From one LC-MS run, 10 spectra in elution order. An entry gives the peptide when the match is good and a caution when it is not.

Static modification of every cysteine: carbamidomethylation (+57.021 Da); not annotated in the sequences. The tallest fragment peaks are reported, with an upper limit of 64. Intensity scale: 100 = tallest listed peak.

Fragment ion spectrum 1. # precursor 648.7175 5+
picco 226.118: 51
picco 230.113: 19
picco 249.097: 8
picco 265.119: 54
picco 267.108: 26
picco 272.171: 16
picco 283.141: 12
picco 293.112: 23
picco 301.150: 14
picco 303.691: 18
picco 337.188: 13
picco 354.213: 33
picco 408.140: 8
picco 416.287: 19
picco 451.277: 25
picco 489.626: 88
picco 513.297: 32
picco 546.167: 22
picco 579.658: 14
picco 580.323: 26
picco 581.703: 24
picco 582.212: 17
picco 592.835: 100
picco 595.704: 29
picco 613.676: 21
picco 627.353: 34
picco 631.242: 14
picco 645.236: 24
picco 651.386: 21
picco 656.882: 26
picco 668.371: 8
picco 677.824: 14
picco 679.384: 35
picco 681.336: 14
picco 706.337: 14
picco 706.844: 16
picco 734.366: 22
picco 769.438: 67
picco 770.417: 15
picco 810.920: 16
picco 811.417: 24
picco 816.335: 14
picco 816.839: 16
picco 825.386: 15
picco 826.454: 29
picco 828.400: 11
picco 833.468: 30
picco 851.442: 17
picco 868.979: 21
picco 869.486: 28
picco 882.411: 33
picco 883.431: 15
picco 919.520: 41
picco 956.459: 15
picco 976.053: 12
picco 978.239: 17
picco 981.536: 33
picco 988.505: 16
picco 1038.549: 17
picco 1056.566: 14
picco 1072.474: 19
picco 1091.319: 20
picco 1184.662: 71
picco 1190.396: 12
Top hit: YEDCADADLVVITAGAPQKPGETRLDLVGK with a calcium ion in place of two protons (+37.947 Da) (unlocalised) (40%); else other (60%)
Annotated peaks:
y11++ 592.835
y11 1184.662
y14++ 769.438
a2 265.119
internal GAP 226.118
internal PQK 354.213
y14+++ 513.297
y16++ 833.468
y17++ isotope 869.486
y12++ 656.882
y8++ 451.277
b2 293.112
y17++ 868.979
b9 1091.319
internal TAG 230.113
y4 416.287
b8 978.239
internal TAGA 301.150
y17+++ 579.658
b10 1190.396
y19++ 976.053
b3 408.140

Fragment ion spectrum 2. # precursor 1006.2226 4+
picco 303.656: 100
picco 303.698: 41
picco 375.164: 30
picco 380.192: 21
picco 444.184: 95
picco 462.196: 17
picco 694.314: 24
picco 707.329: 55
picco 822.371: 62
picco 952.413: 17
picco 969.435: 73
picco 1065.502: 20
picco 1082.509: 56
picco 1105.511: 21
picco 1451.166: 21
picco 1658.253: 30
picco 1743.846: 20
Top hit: ELHENAQFIEM(ox)SGAGLIESHPHDVQITNEAPNYSVQ selected as M+1 (40%); else ELHENAQFIEM(ox)SGAGLIESHPHDVQITN(deam)EAPNYSVQ (15%); else other (45%)
Either deamidation, or the instrument picked a heavier isotope.
Annotated peaks (top candidate):
b8 969.435
b7 822.371
b9 1082.509
y6 707.329
internal PNY 375.164
b6 694.314
b20++ 1105.511
b3 380.192
b9-NH3 1065.502
internal PNYS 462.196
b8-NH3 952.413

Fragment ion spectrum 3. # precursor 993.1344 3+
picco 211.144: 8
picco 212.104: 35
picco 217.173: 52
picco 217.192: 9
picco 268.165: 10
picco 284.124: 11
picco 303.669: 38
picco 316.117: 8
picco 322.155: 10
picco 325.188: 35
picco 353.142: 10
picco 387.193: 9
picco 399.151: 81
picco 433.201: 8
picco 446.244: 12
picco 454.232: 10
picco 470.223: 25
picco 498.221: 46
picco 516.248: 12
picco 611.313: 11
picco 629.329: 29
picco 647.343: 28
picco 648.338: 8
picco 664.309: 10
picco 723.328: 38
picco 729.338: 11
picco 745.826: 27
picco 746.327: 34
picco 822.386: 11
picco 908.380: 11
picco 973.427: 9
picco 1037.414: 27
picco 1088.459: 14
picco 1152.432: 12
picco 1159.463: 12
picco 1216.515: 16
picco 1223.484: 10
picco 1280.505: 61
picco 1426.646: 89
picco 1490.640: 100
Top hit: TFTTTLPNIPADDVPLGADEDENVEM(ox)R selected as M+1 (85%); else other (15%)
Calculated mass: 2975.3706 Da
Annotated peaks:
y13 1490.640
y13-CH4SO 1426.646
internal PADD 399.151
y11 1280.505
internal PADDV 498.221
internal LPN 325.188
y13++ isotope 746.327
b6-H2O 647.343
y8 1037.414
y13++ 745.826
y11-CH4SO 1216.515
internal PAD 284.124
y7 908.380
y5 664.309
internal PLGAD 454.232
y10 1223.484
y2 322.155
internal PLG 268.165
y8-CH4SO 973.427

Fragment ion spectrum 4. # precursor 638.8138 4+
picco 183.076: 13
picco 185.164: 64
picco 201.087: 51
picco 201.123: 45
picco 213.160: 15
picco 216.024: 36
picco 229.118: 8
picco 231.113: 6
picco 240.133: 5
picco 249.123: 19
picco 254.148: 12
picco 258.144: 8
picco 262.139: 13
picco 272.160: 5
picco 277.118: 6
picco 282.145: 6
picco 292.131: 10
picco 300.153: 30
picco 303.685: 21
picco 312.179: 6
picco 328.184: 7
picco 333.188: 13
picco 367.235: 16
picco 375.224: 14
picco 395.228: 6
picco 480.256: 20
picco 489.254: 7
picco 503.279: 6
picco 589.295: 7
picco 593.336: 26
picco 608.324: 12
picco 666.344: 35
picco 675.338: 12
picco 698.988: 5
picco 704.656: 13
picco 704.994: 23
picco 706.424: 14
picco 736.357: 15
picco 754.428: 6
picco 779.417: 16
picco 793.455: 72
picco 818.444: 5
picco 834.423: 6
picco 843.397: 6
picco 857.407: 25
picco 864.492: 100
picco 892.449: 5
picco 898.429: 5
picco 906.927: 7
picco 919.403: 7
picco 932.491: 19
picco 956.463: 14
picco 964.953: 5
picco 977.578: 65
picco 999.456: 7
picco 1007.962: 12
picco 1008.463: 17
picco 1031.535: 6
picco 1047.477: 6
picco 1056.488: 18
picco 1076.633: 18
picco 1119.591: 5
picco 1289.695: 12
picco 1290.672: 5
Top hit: VIDLPSDQKPYVYFIFAQDQK plus a calcium ion in place of two protons (+37.947 Da), site not determined (40%); else other (60%)
Annotated peaks:
a2 185.164
y17+++ isotope 704.994
y17++ 1056.488
y16++ isotope 1008.463
b2 213.160
y6 736.357
y17+++ 704.656
y16++ 1007.962
y2-NH3 258.144
y5 589.295
b3 328.184
y16-NH3++ 999.456
b14-H2O++ 843.397
y17-H2O++ 1047.477

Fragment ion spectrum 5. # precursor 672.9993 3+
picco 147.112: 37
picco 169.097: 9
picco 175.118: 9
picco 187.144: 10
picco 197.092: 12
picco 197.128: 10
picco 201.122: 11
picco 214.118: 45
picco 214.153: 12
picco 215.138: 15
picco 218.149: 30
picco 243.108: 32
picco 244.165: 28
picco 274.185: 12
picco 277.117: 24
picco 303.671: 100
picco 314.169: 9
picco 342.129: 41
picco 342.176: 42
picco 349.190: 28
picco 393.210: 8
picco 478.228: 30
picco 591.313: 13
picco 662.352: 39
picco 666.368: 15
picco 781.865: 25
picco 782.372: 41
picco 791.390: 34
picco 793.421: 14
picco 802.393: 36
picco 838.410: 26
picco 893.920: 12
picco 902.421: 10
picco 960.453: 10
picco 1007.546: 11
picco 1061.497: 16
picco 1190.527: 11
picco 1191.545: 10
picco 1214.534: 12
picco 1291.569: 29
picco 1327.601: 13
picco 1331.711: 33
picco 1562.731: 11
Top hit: VNQIGTLTETFEAIEMAK and a sodium ion in place of a proton (+21.982 Da), position not fixed by the fragments (90%)
Annotated peaks:
b2 214.118
b3 342.176
y14++ isotope 782.372
y6 662.352
y1 147.112
internal NQ 243.108
y4 478.228
y2 218.149
y11 1291.569
y3 349.190
y15++ 838.410
y14++ 781.865
y9 1061.497
internal TL 215.138
y5 591.313
y16-NH3++ 893.920
b2-NH3 197.092
y2-NH3 201.122
y10 1190.527
y14 1562.731
y8 960.453
internal TL-CO 187.144
internal TL-H2O 197.128
internal AIE 314.169

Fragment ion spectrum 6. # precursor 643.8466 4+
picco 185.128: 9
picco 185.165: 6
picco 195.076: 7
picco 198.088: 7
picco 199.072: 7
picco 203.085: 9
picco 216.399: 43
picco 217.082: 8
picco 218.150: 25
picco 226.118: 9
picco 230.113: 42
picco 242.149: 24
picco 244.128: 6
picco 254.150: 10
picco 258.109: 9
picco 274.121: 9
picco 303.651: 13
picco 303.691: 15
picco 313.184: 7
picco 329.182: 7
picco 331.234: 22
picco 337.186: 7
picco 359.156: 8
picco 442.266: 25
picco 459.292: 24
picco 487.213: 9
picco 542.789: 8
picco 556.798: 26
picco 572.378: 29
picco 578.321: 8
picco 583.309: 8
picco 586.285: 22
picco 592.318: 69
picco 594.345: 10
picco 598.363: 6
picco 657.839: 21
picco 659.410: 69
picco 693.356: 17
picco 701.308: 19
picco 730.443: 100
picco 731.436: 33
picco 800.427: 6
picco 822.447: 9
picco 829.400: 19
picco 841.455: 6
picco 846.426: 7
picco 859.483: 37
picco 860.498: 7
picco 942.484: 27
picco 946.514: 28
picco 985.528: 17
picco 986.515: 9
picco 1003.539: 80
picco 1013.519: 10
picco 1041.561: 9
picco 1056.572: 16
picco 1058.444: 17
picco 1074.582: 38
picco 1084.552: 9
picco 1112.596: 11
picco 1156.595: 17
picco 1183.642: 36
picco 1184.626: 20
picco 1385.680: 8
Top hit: TQEQVDKIVAAMALAGSEASLQLAK (99%)
Calculated mass: 2571.3578 Da
Peptide ends: one end was not made by the enzyme
Annotated peaks:
y7 730.443
y10 1003.539
b11++ 592.318
y6 659.410
b2 230.113
y11 1074.582
y8 859.483
b11 1183.642
y5 572.378
y9 946.514
b8 942.484
b10++ 556.798
y2 218.150
y4-NH3 442.266
internal LQ 242.149
y4 459.292
b5 586.285
y3 331.234
b12++ 657.839
b6 701.308
b7 829.400
b13++ 693.356
y10-H2O 985.528
y11-H2O 1056.572
b10 1112.596
y12++ 594.345
b4 487.213
internal AM 203.085
internal AAM 274.121
b9 1041.561
internal QE 258.109
y10-NH3 986.515
internal AL 185.128
b3 359.156
b11-H2O++ 583.309
internal SE 217.082
internal SLQ 329.182
internal SE-H2O 199.072
internal QLA 313.184
internal DK 244.128

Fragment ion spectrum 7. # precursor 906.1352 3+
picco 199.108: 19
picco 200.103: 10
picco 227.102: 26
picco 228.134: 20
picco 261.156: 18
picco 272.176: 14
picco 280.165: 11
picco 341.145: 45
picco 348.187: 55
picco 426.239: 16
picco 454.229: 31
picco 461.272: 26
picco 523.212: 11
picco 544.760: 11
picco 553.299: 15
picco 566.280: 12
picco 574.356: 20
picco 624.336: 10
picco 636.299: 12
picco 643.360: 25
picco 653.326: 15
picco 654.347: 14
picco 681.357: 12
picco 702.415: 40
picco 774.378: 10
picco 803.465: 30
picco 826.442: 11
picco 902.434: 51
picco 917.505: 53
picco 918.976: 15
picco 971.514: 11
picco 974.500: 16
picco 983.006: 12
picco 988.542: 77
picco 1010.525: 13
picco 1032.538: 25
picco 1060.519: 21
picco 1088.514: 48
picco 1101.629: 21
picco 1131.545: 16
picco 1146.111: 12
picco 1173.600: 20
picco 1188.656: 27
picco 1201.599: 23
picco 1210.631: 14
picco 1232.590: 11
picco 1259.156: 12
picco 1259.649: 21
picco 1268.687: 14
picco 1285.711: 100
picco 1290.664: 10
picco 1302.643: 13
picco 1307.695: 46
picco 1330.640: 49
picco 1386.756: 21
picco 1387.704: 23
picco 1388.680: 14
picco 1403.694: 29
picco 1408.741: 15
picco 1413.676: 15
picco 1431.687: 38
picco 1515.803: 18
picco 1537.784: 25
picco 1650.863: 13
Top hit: AGAPENIVQWIETPSIANTGALISNK, carrying a sodium ion in place of a proton (+21.982 Da) at an undetermined site (90%)
Annotated peaks:
y13 1285.711
y10 988.542
y3 348.187
y9 917.505
b12 1330.640
internal PEN 341.145
y7 702.415
b13 1431.687
internal PENI 454.229
y8 803.465
a13 1403.694
y12 1188.656
internal PE 227.102
y4 461.272
y19++ 1032.538
y15 1537.784
y13++ 643.360
y23++ isotope 1259.649
y14 1386.756
y11 1101.629
y5 574.356
internal NI 228.134
internal TP 199.108
y2 261.156
y18-NH3++ 974.500
b13-H2O 1413.676
internal PENIV 553.299
y17++ 918.976
b7 653.326
y22++ 1210.631
y13-NH3 1268.687
y16 1650.863
a12 1302.643
y18++ 983.006
internal PENIVQ 681.357
b7-NH3 636.299
y23++ 1259.156
y21++ 1146.111
b6-NH3 523.212
y10-NH3 971.514
b3 200.103

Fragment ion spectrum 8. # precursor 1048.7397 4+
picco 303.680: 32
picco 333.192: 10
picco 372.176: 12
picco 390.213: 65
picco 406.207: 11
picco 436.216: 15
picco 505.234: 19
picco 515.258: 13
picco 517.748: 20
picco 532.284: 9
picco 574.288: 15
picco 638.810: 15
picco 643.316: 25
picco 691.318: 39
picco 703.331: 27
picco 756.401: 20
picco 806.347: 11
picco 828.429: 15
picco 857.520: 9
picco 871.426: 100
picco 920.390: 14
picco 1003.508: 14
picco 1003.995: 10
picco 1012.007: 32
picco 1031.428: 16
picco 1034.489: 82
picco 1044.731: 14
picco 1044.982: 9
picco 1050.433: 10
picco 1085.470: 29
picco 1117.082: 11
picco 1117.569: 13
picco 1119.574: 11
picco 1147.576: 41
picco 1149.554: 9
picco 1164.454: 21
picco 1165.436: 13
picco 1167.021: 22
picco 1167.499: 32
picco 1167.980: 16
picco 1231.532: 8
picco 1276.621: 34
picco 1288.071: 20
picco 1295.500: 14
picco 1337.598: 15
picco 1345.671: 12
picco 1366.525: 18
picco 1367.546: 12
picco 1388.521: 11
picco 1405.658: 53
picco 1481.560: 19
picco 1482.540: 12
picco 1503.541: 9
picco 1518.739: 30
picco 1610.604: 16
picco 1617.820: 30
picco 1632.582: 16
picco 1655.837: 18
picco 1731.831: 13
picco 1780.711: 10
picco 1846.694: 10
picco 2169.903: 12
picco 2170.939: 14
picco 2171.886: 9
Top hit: unidentified

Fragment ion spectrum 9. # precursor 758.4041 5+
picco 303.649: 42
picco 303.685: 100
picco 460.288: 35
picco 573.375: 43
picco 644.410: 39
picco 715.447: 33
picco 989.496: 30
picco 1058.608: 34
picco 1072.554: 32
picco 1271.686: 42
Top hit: ALSGLDSLYSIVQMPGGVPVATMAIGEAGATNAALTALR selected as M+1 (60%); else other (40%)
Annotated peaks:
y5 573.375
y6 644.410
y4 460.288
y7 715.447
b10-H2O 989.496

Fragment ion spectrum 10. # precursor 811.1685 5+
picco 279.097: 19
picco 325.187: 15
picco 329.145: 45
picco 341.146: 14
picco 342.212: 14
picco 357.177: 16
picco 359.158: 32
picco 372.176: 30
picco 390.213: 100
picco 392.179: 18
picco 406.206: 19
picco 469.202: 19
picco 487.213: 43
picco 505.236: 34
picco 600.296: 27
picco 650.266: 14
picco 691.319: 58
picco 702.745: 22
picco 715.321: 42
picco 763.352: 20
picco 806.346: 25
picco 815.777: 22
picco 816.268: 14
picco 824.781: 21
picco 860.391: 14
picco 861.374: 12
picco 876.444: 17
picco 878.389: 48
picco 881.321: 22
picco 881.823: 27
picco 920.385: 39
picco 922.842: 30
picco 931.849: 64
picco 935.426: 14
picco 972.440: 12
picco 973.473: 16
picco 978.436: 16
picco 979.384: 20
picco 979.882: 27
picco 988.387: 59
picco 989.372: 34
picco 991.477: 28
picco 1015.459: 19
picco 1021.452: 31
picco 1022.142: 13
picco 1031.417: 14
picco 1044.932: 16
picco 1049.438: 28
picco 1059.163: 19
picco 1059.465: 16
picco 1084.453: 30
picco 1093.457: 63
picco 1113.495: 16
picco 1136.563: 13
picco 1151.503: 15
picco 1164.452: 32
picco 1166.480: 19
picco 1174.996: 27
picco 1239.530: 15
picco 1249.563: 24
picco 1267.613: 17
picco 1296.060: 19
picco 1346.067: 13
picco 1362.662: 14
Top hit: SAAEQIDYIEELVNKYPIITIEDAMDENDWDGWK with a calcium ion in place of two protons (+37.947 Da); the site is not settled (90%)
Annotated peaks:
y3 390.213
y15++ 931.849
y18++ 1093.457
y16++ 988.387
y5 691.319
b8 878.389
internal AEQ 329.145
b5 487.213
b7 715.321
y7 920.385
y4 505.236
b4 359.158
y9 1164.452
y18-H2O++ 1084.453
y15-H2O++ 922.842
internal IEE 372.176
y8 1049.438
b9 991.477
y19++ 1174.996
y14++ isotope 881.823
b6 600.296
y16-NH3++ 979.882
y6 806.346
b11 1249.563
y13-H2O++ 815.777
y14++ 881.321
y13++ 824.781
y16-H2O++ 979.384
b5-H2O 469.202
y19-NH3++ 1166.480
internal NKY 406.206
y21++ 1296.060
internal DY 279.097
internal IDY 392.179
y17++ 1044.932
b9-H2O 973.473
internal QID 357.177
y28+++ 1151.503
y13-NH3++ 816.268
b4-H2O 341.146
internal VNK 342.212
b12 1362.662
b8-H2O 860.391
y8-H2O 1031.417
b8-NH3 861.374

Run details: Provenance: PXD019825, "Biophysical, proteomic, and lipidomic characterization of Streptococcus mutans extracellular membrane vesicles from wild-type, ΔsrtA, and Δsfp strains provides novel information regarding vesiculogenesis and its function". organism=Streptococcus mutans serotype C. Sample conditions: material: cytoplasmic membrane; medium: Terleckyj defined medium; genotype: wild type. Peptides were produced with trypsin as the protease. The data come from Q Exactive HF.